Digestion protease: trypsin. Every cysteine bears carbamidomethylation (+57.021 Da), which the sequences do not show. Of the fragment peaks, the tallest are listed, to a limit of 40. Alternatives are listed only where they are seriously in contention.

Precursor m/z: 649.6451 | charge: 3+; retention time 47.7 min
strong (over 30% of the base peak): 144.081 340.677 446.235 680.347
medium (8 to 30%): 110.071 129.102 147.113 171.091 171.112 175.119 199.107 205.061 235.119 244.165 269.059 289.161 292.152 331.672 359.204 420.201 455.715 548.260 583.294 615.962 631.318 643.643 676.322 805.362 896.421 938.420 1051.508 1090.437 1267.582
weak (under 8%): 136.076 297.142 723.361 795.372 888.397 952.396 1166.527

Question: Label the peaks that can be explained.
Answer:
175.12 → y1 +R
359.20 → y3 +PS
446.24 → y4 +S
583.29 → y5 +H
292.15 → y5++
680.35 → y6 +P
340.68 → y6++
795.37 → y7 +D
896.42 → y8 +T
723.36 → y13++
615.96 → y17+++
199.11 → b2 +TP
938.42 → b9
1051.51 → b10 +I
1267.58 → b12 +TD
331.67 → y6-H2O++
171.11 → a2
643.64 → parent-H2O+++
235.12 → internal-PH
110.07 → imm. H

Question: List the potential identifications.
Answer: TPESSHEGLITDPHSPSR, 99%